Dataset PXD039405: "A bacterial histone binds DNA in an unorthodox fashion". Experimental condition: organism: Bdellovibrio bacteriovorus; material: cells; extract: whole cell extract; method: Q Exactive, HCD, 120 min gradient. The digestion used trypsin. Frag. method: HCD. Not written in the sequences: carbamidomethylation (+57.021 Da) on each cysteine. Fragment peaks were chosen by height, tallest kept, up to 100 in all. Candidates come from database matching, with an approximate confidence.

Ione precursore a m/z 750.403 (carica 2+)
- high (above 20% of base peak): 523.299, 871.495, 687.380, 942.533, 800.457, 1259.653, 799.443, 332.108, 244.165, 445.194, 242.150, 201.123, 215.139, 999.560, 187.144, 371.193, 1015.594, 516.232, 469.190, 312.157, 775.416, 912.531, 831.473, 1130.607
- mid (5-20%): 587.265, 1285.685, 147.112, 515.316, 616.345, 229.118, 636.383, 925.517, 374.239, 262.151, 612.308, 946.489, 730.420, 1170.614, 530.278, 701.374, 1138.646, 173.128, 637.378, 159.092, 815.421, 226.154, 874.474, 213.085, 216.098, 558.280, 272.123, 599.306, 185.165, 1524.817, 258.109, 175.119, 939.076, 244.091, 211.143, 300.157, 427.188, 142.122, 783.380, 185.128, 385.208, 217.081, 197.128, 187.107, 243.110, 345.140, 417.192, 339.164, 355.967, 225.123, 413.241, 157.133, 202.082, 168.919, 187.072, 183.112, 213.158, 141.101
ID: ITDDLAALANQNLK
Est. probability: 0.90
Chemical formula: C64H110N18O23
Bond coverage: 9 of 13
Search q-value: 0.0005
Residues whose order the peaks leave open: I1-T2, N10-Q11, N12-L13
Ion assignments:
147.112,y1
187.144,a2
197.128,b2-H2O
215.139,b2
300.157,int. DLA
312.157,b3-H2O
332.108,int. TDD
371.193,int. DLAA
374.239,y3
427.188,b4-H2O
445.194,b4
558.280,b5
599.306,y5-NH3
616.345,y5
687.380,y6
800.457,y7
871.495,y8
925.517,y9-NH3
942.533,y9
1285.685,y12